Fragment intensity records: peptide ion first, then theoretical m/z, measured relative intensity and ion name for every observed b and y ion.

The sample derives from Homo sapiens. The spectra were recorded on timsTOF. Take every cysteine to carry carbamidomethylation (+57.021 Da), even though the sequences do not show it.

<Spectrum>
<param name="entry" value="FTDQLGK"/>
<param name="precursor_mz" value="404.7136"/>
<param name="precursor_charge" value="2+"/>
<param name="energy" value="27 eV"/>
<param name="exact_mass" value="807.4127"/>
<mass>249.123 317.218 445.277 560.304 661.352</mass>
<y>98 98 77 59 100</y>
<assignment>"b(2)" "y(3)" "y(4)" "y(5)" "y(6)"</assignment>
</Spectrum>

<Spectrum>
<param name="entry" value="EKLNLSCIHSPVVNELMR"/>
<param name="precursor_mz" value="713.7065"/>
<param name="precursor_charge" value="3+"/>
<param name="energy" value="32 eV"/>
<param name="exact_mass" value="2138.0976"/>
<mass>371.229 419.243 479.263 548.286 591.800 647.850 761.397 771.382 827.924 860.938 884.945 941.487 957.519 1005.535 1044.551 1095.562 1182.594</mass>
<y>100 57 69 70 74 60 52 97 9 71 75 72 83 21 74 33 25</y>
<assignment>"b(3)" "y(3)" "y(8)^2" "y(4)" "b(10)^2" "y(11)^2" "y(6)" "y(13)^2" "y(14)^2" "b(15)^2" "y(15)^2" "y(16)^2" "y(8)" "y(17)^2" "y(9)" "b(9)" "b(10)"</assignment>
</Spectrum>

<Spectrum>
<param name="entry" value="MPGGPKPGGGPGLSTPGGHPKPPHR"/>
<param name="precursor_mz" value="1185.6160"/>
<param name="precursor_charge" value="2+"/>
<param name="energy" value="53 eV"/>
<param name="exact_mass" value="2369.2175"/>
<mass>506.283 568.291 731.431 779.387 990.483</mass>
<y>100 73 57 63 21</y>
<assignment>"y(4)" "b(6)" "y(6)" "b(9)" "b(12)"</assignment>
</Spectrum>

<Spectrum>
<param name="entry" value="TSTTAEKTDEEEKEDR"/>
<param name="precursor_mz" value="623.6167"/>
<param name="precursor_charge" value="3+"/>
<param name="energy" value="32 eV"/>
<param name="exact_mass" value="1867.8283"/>
<mass>290.146 338.667 403.188 419.188 462.219 467.709 525.223 547.283 575.747 639.794 676.326 704.315 719.357 739.834 790.352 790.358 805.369 820.405 840.882 847.866 884.398 934.411 935.432 1049.438 1150.486 1193.517</mass>
<y>29 33 19 12 19 36 29 29 31 62 44 28 16 88 45 100 14 25 96 25 23 12 18 29 7 24</y>
<assignment>"y(2)" "y(5)^2" "y(6)^2" "y(3)" "b(5)" "y(7)^2" "y(8)^2" "y(4)" "y(9)^2" "y(10)^2" "y(5)" "y(11)^2" "b(7)" "y(12)^2" "b(14)^2" "y(13)^2" "y(6)" "b(8)" "y(14)^2" "b(15)^2" "y(15)^2" "y(7)" "b(9)" "y(8)" "y(9)" "b(11)"</assignment>
</Spectrum>